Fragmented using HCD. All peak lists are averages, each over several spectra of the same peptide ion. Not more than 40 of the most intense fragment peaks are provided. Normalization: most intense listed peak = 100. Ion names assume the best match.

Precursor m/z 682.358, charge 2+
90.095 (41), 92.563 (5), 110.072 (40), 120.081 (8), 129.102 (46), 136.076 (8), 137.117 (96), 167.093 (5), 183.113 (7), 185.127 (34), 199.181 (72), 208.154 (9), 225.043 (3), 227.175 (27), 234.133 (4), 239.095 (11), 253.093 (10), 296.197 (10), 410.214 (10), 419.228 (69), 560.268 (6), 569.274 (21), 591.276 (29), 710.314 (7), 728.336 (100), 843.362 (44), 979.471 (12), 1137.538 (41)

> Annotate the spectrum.
185.13 y1, 419.23 y3, 591.28 y5, 728.34 y6, 843.36 y7, 979.47 y8, 1137.54 y10, 569.27 y10++, 227.18 b2, 560.27 y10-H2O++, 296.20 b3-H2O, 199.18 a2, 208.15 int AK(+8.01), 253.09 int DH, 410.21 int SAK(+8.01)D, 110.07 H immonium, 120.08 F immonium

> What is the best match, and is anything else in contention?
IISAK(+8.01)DHGDSFR(+10.01), 99%

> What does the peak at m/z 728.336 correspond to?
m/z 728.336 corresponds to y6, i.e. the last 6 residues (HGDSFR), charge 1+.

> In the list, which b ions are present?
b2.

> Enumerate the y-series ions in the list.
y1, y3, y5, y6, y7, y8 and y10.

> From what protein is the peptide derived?
Glutamate/aspartate import solute-binding protein (gltI, P37902), residues 181 to 192.